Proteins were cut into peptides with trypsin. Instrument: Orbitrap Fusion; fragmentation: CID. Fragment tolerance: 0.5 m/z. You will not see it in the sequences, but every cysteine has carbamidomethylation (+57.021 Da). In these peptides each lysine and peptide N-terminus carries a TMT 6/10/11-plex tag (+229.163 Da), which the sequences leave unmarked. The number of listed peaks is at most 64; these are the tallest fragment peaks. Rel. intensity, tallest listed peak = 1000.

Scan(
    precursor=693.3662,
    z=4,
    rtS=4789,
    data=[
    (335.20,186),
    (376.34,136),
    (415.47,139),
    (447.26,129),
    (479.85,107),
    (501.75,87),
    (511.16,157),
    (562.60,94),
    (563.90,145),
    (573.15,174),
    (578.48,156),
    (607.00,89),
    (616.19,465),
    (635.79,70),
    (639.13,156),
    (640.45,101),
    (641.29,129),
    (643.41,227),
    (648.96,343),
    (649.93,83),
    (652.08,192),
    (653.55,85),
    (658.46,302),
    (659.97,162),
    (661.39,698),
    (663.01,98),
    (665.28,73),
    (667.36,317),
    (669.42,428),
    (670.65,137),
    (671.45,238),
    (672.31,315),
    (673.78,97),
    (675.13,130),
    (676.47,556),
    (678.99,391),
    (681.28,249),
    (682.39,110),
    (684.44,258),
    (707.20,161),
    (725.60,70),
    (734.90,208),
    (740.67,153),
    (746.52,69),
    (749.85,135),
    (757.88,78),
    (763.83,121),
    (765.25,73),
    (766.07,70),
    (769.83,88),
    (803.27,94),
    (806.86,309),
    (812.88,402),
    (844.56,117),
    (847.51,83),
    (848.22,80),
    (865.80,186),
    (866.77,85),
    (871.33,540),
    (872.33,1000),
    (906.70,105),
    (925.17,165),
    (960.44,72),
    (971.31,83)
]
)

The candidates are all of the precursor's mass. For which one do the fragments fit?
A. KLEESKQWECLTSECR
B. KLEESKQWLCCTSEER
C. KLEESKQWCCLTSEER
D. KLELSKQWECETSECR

Selected: A, KLEESKQWECLTSECR. Matched fragment ions of the b and y series: 19 for A, 9 for B, 10 for C and 11 for D.

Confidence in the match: probable, 95%
Matched peaks:
616.19	b9^3
669.42	b10^3
812.88	b14^3
672.31	a2
652.08	y5
335.20	y2
925.17	y7
479.85	b4^2
906.70	y12^2
971.31	y13^2
765.25	y6